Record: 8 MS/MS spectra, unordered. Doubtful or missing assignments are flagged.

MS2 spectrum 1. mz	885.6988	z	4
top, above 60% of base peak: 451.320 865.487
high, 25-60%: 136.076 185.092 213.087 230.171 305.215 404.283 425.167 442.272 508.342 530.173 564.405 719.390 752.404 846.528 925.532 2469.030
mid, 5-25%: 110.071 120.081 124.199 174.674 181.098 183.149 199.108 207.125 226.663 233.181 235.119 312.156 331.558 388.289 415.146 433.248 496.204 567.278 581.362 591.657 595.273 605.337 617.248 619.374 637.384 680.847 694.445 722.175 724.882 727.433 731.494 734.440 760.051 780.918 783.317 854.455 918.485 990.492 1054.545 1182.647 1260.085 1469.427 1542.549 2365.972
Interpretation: (tmtpro)-HYFLPPDDAVPSDDDLGTVPDYNQLK(tmtpro) (fairly high, 90%)
PTMs: a TMTpro tag on the N-terminus and a TMTpro tag on K26
Molecular formula: C148[13C]14H241N33[15N]4O51
Cleavages seen: 7 of 25
Taxon: Homo sapiens
Order taken from the database: P5-A9, V10-Q24
Peak identities:
865.487	b4
451.320	y1
752.404	b3
530.173	internal-PSDDD
425.167	internal-PPDD
564.405	y2
136.076	Y immonium
305.215	whole tag
442.272	b1
496.204	internal-PPDDA
605.337	b2
595.273	internal-PPDDAV
680.847	b9^2+
415.146	internal-PSDD
120.081	F immonium
433.248	b4^2+
312.156	internal-VPD
110.071	H immonium

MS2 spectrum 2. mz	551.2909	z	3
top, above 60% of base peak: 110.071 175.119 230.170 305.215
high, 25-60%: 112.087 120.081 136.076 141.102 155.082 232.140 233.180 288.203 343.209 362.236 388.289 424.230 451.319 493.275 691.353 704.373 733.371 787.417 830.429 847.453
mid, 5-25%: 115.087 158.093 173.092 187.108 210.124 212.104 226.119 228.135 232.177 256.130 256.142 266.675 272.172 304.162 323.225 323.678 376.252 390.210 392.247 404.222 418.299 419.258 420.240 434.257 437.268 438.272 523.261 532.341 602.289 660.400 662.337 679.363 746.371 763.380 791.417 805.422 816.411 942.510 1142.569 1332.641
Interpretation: (tmtpro)-GMGPGTPAGYGR(me)GR (fairly high, 85%)
PTMs: a TMTpro tag on the N-terminus and methylation on R12
Molecular formula: C64[13C]7H115N21[15N]2O20S
Cleavages seen: 7 of 13
Taxon: Homo sapiens
Order taken from the database: G3-G5, P7-A8, G9-R12
Peak identities:
305.215	whole tag
175.119	y1
830.429	y8-17
362.236	b1
424.230	y8^2+
733.371	y7-17
112.087	R-17 immonium
493.275	b2
847.453	y8
136.076	Y immonium
704.373	b5
232.140	y2
662.337	y6-17
158.093	y1-17
226.119	internal-PAG
679.363	y6
212.104	internal-GPG
1142.569	y12-17
256.130	internal-PGT
805.422	b6

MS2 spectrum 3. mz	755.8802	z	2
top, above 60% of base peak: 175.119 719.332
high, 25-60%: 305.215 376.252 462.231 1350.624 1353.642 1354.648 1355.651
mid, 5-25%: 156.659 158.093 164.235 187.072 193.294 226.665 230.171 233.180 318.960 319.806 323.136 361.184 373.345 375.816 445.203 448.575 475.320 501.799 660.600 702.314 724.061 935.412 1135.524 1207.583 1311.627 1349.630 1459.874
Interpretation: (tmtpro)-AVTTDQETGER (high, 99%)
PTMs: a TMTpro tag on the N-terminus
Molecular formula: C55[13C]7H104N16[15N]2O25
Cleavages seen: 7 of 10
Taxon: Homo sapiens
Order taken from the database: T4-D5, Q6-E7, G9-E10
Peak identities:
175.119	y1
719.332	y6
462.231	y4
305.215	whole tag
376.252	b1
445.203	y4-17
158.093	y1-17
1135.524	y10
475.320	b2
935.412	y8
361.184	y3
187.072	internal-GE

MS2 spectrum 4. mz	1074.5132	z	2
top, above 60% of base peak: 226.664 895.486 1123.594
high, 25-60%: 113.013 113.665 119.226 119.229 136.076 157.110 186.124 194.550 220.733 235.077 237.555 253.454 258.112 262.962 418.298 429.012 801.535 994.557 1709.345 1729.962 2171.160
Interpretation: (tmtpro)-IYEGQVEVTGDEYNVE (fairly high, 85%)
PTMs: a TMTpro tag on the N-terminus
Molecular formula: C88[13C]7H143N19[15N]2O35
Cleavages seen: 4 of 15
Taxon: Homo sapiens
Order taken from the database: Y2-Q5, V8-E16
Peak identities:
895.486	b5
1123.594	b7
994.557	b6
418.298	b1
136.076	Y immonium

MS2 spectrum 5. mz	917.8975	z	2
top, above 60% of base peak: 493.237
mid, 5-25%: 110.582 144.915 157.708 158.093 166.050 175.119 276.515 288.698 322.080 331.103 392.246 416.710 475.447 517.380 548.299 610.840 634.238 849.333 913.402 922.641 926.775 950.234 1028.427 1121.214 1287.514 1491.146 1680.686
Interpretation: (tmtpro)-GADSGDDFASDGSSSR (fairly high, 90%)
PTMs: a TMTpro tag on the N-terminus
Molecular formula: C66[13C]7H112N20[15N]2O33
Cleavages seen: 5 of 15
Taxon: Homo sapiens
Order taken from the database: G1-D3, S4-D6, F8-D11, G12-S15
Peak identities:
493.237	y5
1287.514	y13
1028.427	y10
175.119	y1
548.299	b3
913.402	y9
158.093	y1-17

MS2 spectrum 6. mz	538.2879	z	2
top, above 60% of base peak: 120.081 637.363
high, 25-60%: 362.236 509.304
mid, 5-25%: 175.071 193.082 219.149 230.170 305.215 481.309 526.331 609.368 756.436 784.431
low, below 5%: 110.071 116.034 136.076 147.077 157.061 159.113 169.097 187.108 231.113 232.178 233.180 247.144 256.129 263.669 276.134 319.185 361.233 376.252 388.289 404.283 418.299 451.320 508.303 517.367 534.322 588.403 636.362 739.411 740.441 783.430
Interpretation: (tmtpro)-GFQFVSS (fairly high, 90%)
PTMs: a TMTpro tag on the N-terminus
Molecular formula: C44[13C]7H75N9[15N]2O14
Cleavages seen: 5 of 6
Taxon: Homo sapiens
Order taken from the database: none
Peak identities:
120.081	F immonium
637.363	b3
509.304	b2
362.236	b1
609.368	a3
784.431	b4
756.436	a4
193.082	y2
481.309	a2
175.071	y2-18
305.215	whole tag
219.149	internal-FV-28
187.108	internal-VS
159.113	internal-VS-28
276.134	internal-FQ
247.144	internal-FV
169.097	internal-VS-18

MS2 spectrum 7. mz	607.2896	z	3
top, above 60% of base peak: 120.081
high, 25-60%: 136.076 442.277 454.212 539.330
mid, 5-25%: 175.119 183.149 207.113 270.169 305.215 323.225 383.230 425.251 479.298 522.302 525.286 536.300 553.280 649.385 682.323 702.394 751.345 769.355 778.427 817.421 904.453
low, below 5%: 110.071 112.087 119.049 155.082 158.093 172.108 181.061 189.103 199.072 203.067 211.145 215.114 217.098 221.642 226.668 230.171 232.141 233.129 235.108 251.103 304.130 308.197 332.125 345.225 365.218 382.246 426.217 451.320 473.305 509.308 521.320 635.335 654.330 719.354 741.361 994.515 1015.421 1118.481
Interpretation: (tmtpro)-C(mmts)VESFSDYPPLGR (high, 99%)
PTMs: a TMTpro tag on the N-terminus and methylthio (MMTS) blocking on C1
Molecular formula: C74[13C]7H123N17[15N]2O24S2
Cleavages seen: 12 of 12
Order taken from the database: none
Peak identities:
120.081	F immonium
539.330	y5
136.076	Y immonium
454.212	b1
442.277	y4
682.323	b3
702.394	y6
751.345	b4-18
769.355	b4
553.280	b2
207.113	internal-SF-28
175.119	y1
270.169	y5^2+
522.302	y5-17
305.215	whole tag
183.149	internal-PL-28
904.453	y8
817.421	y7
425.251	y4-17
525.286	a2
221.642	y4^2+
654.330	a3
232.141	y2
112.087	R-17 immonium
308.197	internal-PPL
1118.481	b7
235.108	internal-SF
426.217	a1
217.098	internal-SF-18
158.093	y1-17
741.361	a4
345.225	y3
203.067	internal-SD
211.145	internal-PL
215.114	y2-17
365.218	internal-PPLG

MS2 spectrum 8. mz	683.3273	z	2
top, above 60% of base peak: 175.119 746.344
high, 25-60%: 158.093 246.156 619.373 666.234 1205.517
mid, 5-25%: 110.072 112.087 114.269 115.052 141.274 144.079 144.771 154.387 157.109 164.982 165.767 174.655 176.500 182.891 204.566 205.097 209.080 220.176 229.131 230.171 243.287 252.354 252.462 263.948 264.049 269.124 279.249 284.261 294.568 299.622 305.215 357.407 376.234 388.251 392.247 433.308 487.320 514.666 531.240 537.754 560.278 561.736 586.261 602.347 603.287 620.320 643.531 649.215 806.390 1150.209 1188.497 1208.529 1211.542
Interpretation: (tmtpro)-AEDGEGAGEAR (low, 60%)
Peak identities:
175.119	y1
746.344	y8
246.156	y2
158.093	y1-17
560.278	y6
112.087	R-17 immonium
305.215	whole tag
620.320	b3
806.390	b5
229.131	y2-17
157.109	y1-18

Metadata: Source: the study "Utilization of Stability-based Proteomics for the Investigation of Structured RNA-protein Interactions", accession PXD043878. The material is from Homo sapiens. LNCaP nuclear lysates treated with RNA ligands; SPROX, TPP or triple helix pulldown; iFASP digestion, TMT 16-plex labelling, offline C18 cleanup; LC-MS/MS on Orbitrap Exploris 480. The protease used was trypsin. MS/MS on Orbitrap Exploris 480, fragmentation by HCD.